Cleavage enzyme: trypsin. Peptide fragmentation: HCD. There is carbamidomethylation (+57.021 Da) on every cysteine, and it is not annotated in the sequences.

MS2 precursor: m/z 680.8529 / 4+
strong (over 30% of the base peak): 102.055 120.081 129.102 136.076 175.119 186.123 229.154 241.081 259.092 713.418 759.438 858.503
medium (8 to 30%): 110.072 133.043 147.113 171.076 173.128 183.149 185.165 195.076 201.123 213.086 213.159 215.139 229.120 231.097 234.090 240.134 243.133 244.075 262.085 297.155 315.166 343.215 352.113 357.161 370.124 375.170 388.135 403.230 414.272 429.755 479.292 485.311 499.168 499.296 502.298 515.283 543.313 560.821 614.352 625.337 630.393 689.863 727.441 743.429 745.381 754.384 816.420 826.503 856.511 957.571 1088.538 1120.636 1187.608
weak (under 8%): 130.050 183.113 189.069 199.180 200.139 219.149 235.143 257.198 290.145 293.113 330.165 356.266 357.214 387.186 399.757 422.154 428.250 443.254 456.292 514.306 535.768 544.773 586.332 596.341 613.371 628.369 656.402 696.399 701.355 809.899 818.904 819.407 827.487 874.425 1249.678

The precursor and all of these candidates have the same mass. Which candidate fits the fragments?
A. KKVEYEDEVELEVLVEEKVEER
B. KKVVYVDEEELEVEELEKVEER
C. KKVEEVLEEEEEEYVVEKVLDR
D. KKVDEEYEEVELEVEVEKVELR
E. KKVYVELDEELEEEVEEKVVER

The answer is C. Ion matches (b and y): 5 for A, 4 for B, 25 for C, 4 for D and 8 for E.

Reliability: confident
Fragment matches: immonium E = 102.055; b2 2+ = 129.102; immonium Y = 136.076; y1 = 175.119; int. VL-CO = 185.165; int. VE-CO = 201.123; int. VL = 213.159; int. LE-CO = 215.139; int. VE = 229.120; int. EE-CO = 231.097; int. EE-H2O = 241.081; int. LE = 243.133; b2 = 257.198; int. EE = 259.092; y2 = 290.145; int. EY = 293.113; b3 = 356.266; b6 2+ = 357.214; int. EEE-H2O = 370.124; int. EEE = 388.135; y3 = 403.230; int. EEY = 422.154; y7 2+ = 429.755; y8 2+ = 479.292; b4 = 485.311; y4 = 502.298; y9 2+ = 560.821; b5-H2O = 596.341; y5-NH3 = 613.371; b5 = 614.352; y10 2+ = 625.337; y5 = 630.393; y11 2+ = 689.863; b6-NH3 = 696.399; b6 = 713.418; y12-H2O 2+ = 745.381; y12 2+ = 754.384; y6 = 759.438; y13-H2O 2+ = 809.899; y13 2+ = 818.904; y13 2+ 13C = 819.407; b7 = 826.503; y7 = 858.503; y14-H2O 2+ = 874.425; y8 = 957.571; y9 = 1120.636; y10 = 1249.678